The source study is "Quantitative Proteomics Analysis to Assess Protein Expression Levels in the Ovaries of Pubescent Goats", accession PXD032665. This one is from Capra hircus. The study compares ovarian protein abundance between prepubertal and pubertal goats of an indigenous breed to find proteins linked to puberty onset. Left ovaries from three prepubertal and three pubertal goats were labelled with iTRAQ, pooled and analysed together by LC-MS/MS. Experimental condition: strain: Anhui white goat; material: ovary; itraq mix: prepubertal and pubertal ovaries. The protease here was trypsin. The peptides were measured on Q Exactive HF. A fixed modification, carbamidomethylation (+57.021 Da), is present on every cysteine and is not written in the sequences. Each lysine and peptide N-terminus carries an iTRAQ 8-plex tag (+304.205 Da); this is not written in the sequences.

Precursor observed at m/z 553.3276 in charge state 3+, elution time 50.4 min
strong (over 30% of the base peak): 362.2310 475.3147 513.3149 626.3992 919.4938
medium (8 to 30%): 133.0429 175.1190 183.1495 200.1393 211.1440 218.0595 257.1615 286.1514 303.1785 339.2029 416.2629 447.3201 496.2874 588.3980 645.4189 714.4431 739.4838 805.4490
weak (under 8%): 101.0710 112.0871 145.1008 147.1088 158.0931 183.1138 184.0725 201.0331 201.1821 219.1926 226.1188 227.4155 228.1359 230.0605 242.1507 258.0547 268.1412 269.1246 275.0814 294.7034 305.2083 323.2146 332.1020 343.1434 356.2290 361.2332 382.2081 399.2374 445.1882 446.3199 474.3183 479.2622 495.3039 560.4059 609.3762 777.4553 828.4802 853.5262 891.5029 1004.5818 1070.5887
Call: GLLGCNIIPLQR - 0.99
Molecular formula: C66[13C]7H128N21[15N]O19S | Calculated mass: 1656.9652 Da | Error: -2.5 ppm | Matched intensity: 86% | Bonds covered: 11 of 11 | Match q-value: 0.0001 | Observed mass: 1656.961 Da | Stretches of unproven order: none
Peak annotations:
imm Q: 101.0710
imm R-NH3: 112.0871
imm C(cam): 133.0429
y1-NH3: 158.0931
y1: 175.1190
int(IP-CO): 183.1495
int(NI-CO): 200.1393
int(IP): 211.1440
int(GC): 218.0595
int(NI): 228.1359
int(LQ): 242.1507
y4^2: 257.1615
int(CN): 275.0814
y2-NH3: 286.1514
y2: 303.1785
int(GCN): 332.1020
int(PLQ): 339.2029
b1: 362.2310
y3-NH3: 399.2374
y3: 416.2629
int(LGCN): 445.1882
a2: 447.3201
b2: 475.3147
y4-H2O: 495.3039
y4-NH3: 496.2874
y4: 513.3149
a3: 560.4059
b3: 588.3980
y5-NH3: 609.3762
y5: 626.3992
b4: 645.4189
y6: 739.4838
a5: 777.4553
b5: 805.4490
y7: 853.5262
a6: 891.5029
b6: 919.4938
y9: 1070.5887